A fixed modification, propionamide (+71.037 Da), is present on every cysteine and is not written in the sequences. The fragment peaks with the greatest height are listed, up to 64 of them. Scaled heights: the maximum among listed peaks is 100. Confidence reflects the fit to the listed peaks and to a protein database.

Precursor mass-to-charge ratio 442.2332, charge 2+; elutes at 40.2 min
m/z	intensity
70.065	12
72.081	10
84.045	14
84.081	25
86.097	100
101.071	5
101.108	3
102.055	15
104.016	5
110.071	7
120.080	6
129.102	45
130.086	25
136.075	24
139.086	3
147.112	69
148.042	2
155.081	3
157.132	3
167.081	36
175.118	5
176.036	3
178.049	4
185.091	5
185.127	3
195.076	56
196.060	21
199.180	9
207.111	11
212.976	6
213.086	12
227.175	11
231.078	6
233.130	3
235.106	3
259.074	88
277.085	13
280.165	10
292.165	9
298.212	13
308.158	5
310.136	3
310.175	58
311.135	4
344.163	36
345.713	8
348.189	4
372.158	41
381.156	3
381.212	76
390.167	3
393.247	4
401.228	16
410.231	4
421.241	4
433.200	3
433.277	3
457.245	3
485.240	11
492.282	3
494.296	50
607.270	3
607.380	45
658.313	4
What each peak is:
84.045 → imm E-18
84.081 → imm K-17
86.097 → imm L/I
101.108 → imm K
102.055 → a1
129.102 → y1-18
130.086 → y1-17
136.075 → imm Y
147.112 → y1
157.132 → int LA-28
185.127 → int LA
199.180 → int IL-28
207.111 → int AY-28
213.086 → b2-64
227.175 → int IL
235.106 → int AY
259.074 → b2-18
277.085 → b2
292.165 → y2-18
298.212 → int ILA
310.175 → y2
348.189 → int LAY
372.158 → b3-18
381.212 → y3
390.167 → b3
410.231 → p-64(2+)
485.240 → b4-18
494.296 → y4
607.380 → y5
Peptide call: EM[Oxidation]ILAYK (confidence 99%)
Modified residues: oxidation on M2; Share of listed intensity explained: 72%; Cleavages seen: 5 of 6; Measured neutral mass: 882.452 Da; Order taken from the database: E1-M2

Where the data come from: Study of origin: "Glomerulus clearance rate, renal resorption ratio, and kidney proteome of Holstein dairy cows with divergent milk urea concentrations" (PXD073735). The sample was prepared from Bos taurus. Sample conditions: strain: German Holstein; material: kidney cortex and medulla; medium: total mixed ration, 15% crude protein. enzyme=trypsin. Instrument for these spectra: Q Exactive HF.